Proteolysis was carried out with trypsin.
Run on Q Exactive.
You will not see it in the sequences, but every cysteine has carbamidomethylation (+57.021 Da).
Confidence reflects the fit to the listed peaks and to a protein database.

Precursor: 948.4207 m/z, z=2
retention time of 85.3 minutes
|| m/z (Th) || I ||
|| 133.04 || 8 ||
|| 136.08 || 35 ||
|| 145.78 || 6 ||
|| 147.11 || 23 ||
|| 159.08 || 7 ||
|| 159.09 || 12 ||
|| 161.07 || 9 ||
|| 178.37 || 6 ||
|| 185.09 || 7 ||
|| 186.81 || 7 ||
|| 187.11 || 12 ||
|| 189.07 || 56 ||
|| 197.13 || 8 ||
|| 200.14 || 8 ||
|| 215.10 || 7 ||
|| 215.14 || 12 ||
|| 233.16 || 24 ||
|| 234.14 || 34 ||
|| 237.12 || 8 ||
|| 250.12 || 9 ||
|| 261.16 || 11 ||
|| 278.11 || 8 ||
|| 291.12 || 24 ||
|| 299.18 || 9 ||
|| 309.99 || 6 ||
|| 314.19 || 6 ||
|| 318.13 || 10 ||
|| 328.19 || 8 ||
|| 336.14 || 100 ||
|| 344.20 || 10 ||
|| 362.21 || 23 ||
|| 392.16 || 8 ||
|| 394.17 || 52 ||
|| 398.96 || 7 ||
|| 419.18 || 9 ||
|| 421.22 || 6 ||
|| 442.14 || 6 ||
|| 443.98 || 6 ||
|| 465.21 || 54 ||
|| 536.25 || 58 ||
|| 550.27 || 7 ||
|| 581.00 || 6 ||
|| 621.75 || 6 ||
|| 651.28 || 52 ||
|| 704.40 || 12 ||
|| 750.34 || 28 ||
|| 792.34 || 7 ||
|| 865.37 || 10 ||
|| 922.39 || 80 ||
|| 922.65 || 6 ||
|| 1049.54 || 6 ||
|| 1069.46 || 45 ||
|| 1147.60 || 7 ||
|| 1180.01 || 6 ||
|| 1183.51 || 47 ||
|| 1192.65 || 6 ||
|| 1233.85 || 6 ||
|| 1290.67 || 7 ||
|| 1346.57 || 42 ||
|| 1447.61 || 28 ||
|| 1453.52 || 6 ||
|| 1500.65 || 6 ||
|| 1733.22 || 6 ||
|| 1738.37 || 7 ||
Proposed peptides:
1. GMFLTYNFGDVDAACSK (99%)
Monoisotopic mass: 1894.8230 Da; Matched intensity: 78%; Bonds covered: 15 of 16; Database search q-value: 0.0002; Precursor neutral mass: 1894.827 Da
Labelled peaks:
ion	m/z
b3+	336.14
y9+	922.39
y5+	536.25
b2+	189.07
y4+	465.21
y3+	394.17
y6+	651.28
y11+	1183.51
y10+	1069.46
y12+	1346.57
Y immonium	136.08
y2+	234.14
y7+	750.34
y13+	1447.61
int(FL-CO)	233.16
y1+	147.11
int(FLT)	362.21
int(DV-CO)	187.11
int(LT)	215.14
int(FL)	261.16
b3-H2O+	318.13
int(FLT-H2O)	344.20
y8+	865.37
int(YN-CO)	250.12
a2+	161.07
C(cam) immonium	133.04
int(YN)	278.11
int(LT-H2O)	197.13
int(DV)	215.10
b5+	550.27